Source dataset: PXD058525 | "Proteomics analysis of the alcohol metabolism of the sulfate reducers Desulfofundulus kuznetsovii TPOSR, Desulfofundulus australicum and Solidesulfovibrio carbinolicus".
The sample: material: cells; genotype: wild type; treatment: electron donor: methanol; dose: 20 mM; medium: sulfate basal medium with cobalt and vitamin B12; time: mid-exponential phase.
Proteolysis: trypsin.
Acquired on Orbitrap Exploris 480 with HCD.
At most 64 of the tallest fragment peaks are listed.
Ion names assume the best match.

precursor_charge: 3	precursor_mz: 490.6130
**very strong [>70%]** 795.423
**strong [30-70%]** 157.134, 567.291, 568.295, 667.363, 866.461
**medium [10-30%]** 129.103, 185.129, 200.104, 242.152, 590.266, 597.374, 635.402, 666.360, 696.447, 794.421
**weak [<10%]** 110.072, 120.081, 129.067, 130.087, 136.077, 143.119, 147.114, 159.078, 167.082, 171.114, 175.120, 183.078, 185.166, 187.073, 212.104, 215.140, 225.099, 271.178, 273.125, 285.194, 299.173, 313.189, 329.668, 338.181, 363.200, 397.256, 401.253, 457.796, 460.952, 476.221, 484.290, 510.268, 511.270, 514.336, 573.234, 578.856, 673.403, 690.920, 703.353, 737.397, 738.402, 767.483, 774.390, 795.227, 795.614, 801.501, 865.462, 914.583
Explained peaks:
129.103: y1-18
696.447: y6
597.374: y5
590.266: b5
703.353: b6
484.290: y4
767.483: y7
573.234: b5-17
110.072: Imm-H
774.390: b7
147.114: y1
130.087: y1-17
397.256: y3
476.221: b4
Candidates:
1. KEM[Oxidation]ANIAVLSHLK - probable
Molecular formula: C64H112N18O19S
Measured neutral mass: 1468.817 Da
Order not fixed by the main ion series: K1-A4, H11-L12
Probably co-isolated: IAGAVGFSTR/2 at m/z 489.78, with y1 175.120, b2 185.129, b3 242.152, b4 313.189, y3 363.200, y4 510.268, y5 567.291, y6 666.360, y7 737.397, y8 794.421, y9 865.462